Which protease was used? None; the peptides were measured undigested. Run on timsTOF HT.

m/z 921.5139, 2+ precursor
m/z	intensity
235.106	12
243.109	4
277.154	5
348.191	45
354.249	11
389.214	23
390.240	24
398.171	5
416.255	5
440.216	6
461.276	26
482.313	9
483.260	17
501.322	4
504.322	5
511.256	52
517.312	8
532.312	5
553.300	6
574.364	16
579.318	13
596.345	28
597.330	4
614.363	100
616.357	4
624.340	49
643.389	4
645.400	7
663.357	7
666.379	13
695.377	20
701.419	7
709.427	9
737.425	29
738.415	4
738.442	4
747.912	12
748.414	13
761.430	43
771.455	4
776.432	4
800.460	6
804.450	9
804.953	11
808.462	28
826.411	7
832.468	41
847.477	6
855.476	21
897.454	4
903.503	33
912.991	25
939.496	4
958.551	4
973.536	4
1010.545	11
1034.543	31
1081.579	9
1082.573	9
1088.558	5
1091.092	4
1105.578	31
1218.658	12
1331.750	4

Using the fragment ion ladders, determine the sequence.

The precursor ion at m/z 921.5139 carries charge 2+, so its neutral mass is 1841.013 Da.

y ladder as read from the C-terminus, with water plus a proton (19.018) as the base:
y 389.214: +370.196 = residues left unassigned
y 517.312: +128.098 = K
y 614.363: +97.051 = P
y 761.430: +147.067 = F
y 832.468: +71.038 = A
y 903.503: +71.035 = A
y 1034.543: +131.040 = M
y 1105.578: +71.035 = A
y 1218.658: +113.080 = L/I
y 1331.750: +113.092 = L/I
From the end of the y ladder to the whole peptide (MH+): 510.27 = residues left unassigned

b ladder as read from the N-terminus, with a proton (1.007) as the base:
b2 235.106: +234.099 = maybe A + Y, or F + S, or H + P; order not shown
b3 348.191: +113.085 = L/I
b4 511.256: +163.065 = Y
b5 624.340: +113.084 = L/I
b6 737.425: +113.085 = L/I
b7 808.462: +71.037 = A
b8 939.496: +131.034 = M
b9 1010.545: +71.049 = A
b10 1081.579: +71.034 = A

So far the sequence reads {234.099}LYLLAMAAFPK{370.196}, with masses in place of the unread parts. L is written for L/I.

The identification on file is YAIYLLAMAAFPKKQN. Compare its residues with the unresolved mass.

YA accounts for the 234.099 gap (calc. 234.100).
KQN accounts for the 370.196 gap (calc. 370.196).
The peptide's calculated mass is 1840.991 Da.

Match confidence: 0.90
Fragment ions: {"b2": 235.106, "y2-H2O": 243.109, "int IY": 277.154, "b3": 348.191, "int PKK": 354.249, "y3": 389.214, "int IYL": 390.240, "int AIYL": 461.276, "int PKKQ": 482.313, "a4": 483.260, "int FPKK": 501.322, "b4": 511.256, "y4": 517.312, "y10^2+": 553.300, "a5": 596.345, "y5-NH3": 597.330, "y5": 614.363, "b5": 624.340, "y12^2+": 666.379, "a6": 709.427, "b6": 737.425, "y13^2+": 747.912, "y13^2+ M+1": 748.414, "y6": 761.430, "y14^2+": 804.450, "y14^2+ M+1": 804.953, "b7": 808.462, "y7": 832.468, "b15^2+": 855.476, "y8": 903.503, "parent-NH3^2+": 912.991, "b8": 939.496, "b9": 1010.545, "y9": 1034.543, "b10": 1081.579, "b10 M+1": 1082.573, "y10-NH3": 1088.558, "y10": 1105.578, "y11": 1218.658, "y12": 1331.750}